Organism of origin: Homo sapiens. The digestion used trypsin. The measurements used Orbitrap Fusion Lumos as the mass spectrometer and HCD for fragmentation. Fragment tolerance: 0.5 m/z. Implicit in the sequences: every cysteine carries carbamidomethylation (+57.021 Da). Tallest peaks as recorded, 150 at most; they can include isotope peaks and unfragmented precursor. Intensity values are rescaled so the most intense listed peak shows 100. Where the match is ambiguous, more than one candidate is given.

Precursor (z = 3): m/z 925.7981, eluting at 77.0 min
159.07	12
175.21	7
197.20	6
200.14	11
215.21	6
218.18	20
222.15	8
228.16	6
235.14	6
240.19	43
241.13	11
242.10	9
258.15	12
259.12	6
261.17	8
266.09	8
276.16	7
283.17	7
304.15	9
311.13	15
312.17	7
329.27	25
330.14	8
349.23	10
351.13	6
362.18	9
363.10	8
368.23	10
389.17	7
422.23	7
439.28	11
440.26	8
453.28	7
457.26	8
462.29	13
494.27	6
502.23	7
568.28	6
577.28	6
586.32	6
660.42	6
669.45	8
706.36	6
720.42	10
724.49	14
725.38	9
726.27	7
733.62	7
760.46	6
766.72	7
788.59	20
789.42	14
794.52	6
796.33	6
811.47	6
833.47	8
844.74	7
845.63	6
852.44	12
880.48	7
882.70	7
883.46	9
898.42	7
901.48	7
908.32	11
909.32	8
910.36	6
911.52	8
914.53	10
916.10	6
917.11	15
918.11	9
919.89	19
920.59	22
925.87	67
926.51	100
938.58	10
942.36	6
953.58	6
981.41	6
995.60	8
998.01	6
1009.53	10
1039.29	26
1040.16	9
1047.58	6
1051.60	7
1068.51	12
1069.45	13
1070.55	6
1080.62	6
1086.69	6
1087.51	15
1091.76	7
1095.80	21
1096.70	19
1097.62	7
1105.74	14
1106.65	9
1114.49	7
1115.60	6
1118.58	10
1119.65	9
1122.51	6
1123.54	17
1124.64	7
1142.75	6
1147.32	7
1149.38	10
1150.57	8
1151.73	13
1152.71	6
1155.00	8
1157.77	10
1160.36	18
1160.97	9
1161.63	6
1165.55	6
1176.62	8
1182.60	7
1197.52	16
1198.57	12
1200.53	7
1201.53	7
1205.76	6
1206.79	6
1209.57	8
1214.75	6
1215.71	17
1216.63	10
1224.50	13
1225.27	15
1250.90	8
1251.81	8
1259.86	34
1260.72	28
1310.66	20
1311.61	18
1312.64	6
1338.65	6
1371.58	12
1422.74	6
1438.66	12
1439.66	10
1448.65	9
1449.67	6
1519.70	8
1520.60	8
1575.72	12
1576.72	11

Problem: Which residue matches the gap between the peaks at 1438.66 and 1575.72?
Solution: They sit 137.06 apart, and that matches histidine (H) (residue mass 137.06).

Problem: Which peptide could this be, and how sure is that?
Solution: EKAQELSDWIHQLESEKFDLMAK, probability 0.99

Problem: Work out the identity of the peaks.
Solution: y2 at 218.18, y3 at 349.23, y4 at 462.29, y5 at 577.28, y7 at 852.44, y9 at 1068.51, y10 at 1197.52, y11 at 1310.66, y12 at 1438.66, y13 at 1575.72, y13++ at 788.59, y16++ at 995.60, y17++ at 1039.29, y18++ at 1095.80, y19++ at 1160.36, y20++ at 1224.50, y21++ at 1259.86, b2 at 258.15, b3 at 329.27, b4 at 457.26, b5 at 586.32, b8 at 901.48, b9 at 1087.51, b10 at 1200.53, b11++ at 669.45, b19++ at 1157.77, y2-H2O at 200.14, y6-H2O at 706.36, b2-H2O at 240.19, b4-H2O at 439.28, b5-H2O at 568.28, b8-H2O at 883.46, b10-H2O at 1182.60, y6 or b12-H2O++ at 724.49, parent-H2O+++ at 919.89, W immonium at 159.07, y10 M+1 at 1198.57, y11 M+1 at 1311.61, y12 M+1 at 1439.66, y13 M+1 at 1576.72

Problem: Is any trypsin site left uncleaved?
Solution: The peptide has 2, after K2 and K17.

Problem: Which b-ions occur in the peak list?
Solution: b2, b3, b4, b5, b8, b9, b10, b11 and b19.

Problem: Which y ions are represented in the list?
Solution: y2, y3, y4, y5, y7, y9, y10, y11, y12, y13, y16, y17, y18, y19, y20 and y21.